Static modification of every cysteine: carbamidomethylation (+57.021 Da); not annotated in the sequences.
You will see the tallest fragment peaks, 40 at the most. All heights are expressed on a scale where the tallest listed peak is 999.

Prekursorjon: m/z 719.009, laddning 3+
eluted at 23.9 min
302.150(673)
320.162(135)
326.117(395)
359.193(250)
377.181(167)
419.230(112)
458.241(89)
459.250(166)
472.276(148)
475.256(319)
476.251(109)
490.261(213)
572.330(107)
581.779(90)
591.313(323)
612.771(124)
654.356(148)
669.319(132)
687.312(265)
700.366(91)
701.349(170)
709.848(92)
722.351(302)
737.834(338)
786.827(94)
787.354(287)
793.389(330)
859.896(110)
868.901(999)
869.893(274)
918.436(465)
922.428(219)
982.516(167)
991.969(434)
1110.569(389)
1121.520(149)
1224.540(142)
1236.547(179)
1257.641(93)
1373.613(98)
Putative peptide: ATFVYVTHDQAEAMTLSDR
Confidence in the match: very strong, 99%
Lower-ranked matches: none
Modified residues: none
Bond coverage: 14 of 18
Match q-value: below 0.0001
Protein: Sugar ABC transporter, ATP-binding protein (MXAN_7225, Q1CW85)
Location: 186-204
Precursor neutral mass: 2154.005 Da
Residues whose order the peaks leave open: A1-T2, Y5-V6, S17-R19
Identified fragments: {"377.181": "y3", "490.261": "y4", "591.313": "y5", "722.351": "y6", "793.389": "y7", "922.428": "y8", "1121.520": "y10", "1236.547": "y11", "1373.613": "y12", "687.312": "y12 2+", "737.834": "y13 2+", "868.901": "y15 2+", "918.436": "y16 2+", "991.969": "y17 2+", "320.162": "b3", "419.230": "b4", "581.779": "b10 2+", "859.896": "y15-H2O 2+", "302.150": "b3-H2O"}

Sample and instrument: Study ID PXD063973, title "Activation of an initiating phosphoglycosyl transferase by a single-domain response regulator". Sample source (organism): Myxococcus xanthus DK 1622. The sample: strain: DK1622 background; material: cells. Cleaved with trypsin. Fragmentation was carried out by HCD, with Orbitrap Exploris 480 as the instrument.